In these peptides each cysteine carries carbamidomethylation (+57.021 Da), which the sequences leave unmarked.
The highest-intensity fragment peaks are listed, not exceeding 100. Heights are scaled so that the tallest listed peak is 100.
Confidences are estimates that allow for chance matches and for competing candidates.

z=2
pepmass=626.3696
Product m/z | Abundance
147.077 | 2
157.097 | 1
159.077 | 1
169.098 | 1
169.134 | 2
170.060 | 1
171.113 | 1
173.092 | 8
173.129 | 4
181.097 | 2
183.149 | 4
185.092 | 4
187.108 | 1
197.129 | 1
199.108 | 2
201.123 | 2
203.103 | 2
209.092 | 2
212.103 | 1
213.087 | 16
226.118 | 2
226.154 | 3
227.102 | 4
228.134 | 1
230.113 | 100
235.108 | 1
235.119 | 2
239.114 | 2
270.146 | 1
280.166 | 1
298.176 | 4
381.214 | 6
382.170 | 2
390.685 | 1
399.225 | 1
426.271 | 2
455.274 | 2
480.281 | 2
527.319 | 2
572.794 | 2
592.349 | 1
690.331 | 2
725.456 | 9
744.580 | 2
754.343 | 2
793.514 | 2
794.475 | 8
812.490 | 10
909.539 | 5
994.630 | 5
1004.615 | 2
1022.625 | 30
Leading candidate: KPTVTVVSPLPN
Conf.: secure, 99%
Other candidates: none close
PTMs: none
Molecular formula: C57H98N14O17
Calculated monoisotopic mass: 1250.7234 Da
Error: +1.0 ppm
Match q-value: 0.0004
From protein: Protein EVI2B (Evi2b, Q8VD58)
Location: 354-365
Organism: Mus musculus
Order not fixed by the main ion series: K1-P2, T3-V4, P11-N12
Ion assignments:
ion	m/z
int(SP-CO)	157.097
int(VS-H2O)	169.098
int(PT-CO)	171.113
int(TV-CO)	173.129
int(PT-H2O)	181.097
int(SP)	185.092
int(VS)	187.108
int(PT)	199.108
int(TV)	201.123
y2-H2O	212.103
y2-NH3	213.087
b2	226.154
y2	230.113
int(PTV-H2O)	280.166
int(PTV)	298.176
int(PTVT)	399.225
b4	426.271
b9(2+)	455.274
b5	527.319
b7	725.456
b8-H2O	794.475
b8	812.490
b9	909.539
a10	994.630
b10-H2O	1004.615
b10	1022.625

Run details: Keep in mind that nobody digested this sample with a protease before measuring it. MS used: Q Exactive.